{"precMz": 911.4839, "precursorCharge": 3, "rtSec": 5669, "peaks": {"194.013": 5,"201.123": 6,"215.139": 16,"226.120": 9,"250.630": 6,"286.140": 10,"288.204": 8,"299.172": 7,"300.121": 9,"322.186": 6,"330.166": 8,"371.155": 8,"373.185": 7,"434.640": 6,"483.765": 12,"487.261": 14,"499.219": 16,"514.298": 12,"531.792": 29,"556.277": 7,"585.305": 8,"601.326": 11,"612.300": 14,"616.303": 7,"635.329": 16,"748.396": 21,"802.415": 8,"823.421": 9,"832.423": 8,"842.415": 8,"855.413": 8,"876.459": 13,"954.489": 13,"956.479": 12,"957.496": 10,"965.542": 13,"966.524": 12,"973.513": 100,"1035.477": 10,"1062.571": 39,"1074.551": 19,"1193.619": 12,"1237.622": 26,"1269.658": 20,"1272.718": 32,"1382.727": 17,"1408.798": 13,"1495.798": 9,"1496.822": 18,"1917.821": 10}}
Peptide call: TIDVTAFAHLAELIYTPQFSPEIR
Assignment confidence: confident
Modified residues: none | Chemical formula: C127H194N30O37 | Mass error: +2.8 ppm | Explained intensity: 54% | Bond coverage: 15 of 23 | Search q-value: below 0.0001 | Measured neutral mass: 2731.430 Da
Labelled peaks: 288.204 is y2, 514.298 is y4, 876.459 is y7, 973.513 is y8, 487.261 is y8^2, 1074.551 is y9, 1237.622 is y10, 832.423 is y14^2, 957.496 is y16^2, 215.139 is b2, 330.166 is b3, 601.326 is b6, 748.396 is b7, 956.479 is b9, 1269.658 is b12, 635.329 is b12^2, 1382.727 is b13, 1495.798 is b14, 823.421 is y14-18^2, 1193.619 is y21-17^2, 201.123 is internal-VT, 226.120 is internal-PQ, 322.186 is internal-AHL, 373.185 is internal-PQF

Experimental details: Digestion protease: trypsin. Fragmentation | HCD.